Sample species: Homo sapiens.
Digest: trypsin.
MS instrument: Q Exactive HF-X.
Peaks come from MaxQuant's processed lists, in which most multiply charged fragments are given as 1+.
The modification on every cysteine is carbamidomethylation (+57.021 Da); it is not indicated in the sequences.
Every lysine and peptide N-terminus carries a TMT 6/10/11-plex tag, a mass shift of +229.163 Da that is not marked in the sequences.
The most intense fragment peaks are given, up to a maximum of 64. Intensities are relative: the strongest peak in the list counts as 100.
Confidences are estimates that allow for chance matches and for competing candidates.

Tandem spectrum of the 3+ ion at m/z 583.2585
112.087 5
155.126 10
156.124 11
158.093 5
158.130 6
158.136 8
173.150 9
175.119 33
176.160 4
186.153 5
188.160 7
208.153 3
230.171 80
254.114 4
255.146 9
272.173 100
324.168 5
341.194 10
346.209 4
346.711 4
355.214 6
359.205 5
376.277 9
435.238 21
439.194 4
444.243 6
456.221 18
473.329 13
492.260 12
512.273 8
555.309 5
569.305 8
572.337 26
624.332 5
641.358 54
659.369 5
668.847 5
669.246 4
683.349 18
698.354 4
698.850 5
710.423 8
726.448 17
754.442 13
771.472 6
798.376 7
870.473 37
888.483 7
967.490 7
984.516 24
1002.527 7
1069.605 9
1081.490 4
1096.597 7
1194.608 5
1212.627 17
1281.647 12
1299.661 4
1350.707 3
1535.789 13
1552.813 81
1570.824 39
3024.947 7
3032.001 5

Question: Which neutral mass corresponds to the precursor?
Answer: 1746.754 Da. Working: subtract the proton mass 1.00728 from the m/z, then multiply by 3.

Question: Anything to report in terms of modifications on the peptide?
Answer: Yes, this peptide carries phosphorylation on S4 and phosphorylation on S10.

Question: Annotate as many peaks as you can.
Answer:
175.119,y1 +R
272.173,y2 +P
572.337,b3 +RGE
1081.490,b7
158.093,y1-NH3
255.146,y2-NH3
341.194,y3-H3PO4
456.221,y4-H3PO4
569.305,y5-H3PO4
683.349,y6-H3PO4
798.376,y7-H3PO4
555.309,b3-NH3
641.358,b4-H3PO4
754.442,b5-H3PO4
435.238,b6-H3PO4(2+)
492.260,b7-H3PO4(2+)
1096.597,b8-H3PO4
112.087,Imm-R-NH3
230.171,whole tag

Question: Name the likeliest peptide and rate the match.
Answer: RGES(+79.97)LDNLDS(+79.97)PR (prob. 0.99)

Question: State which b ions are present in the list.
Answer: b3 and b7.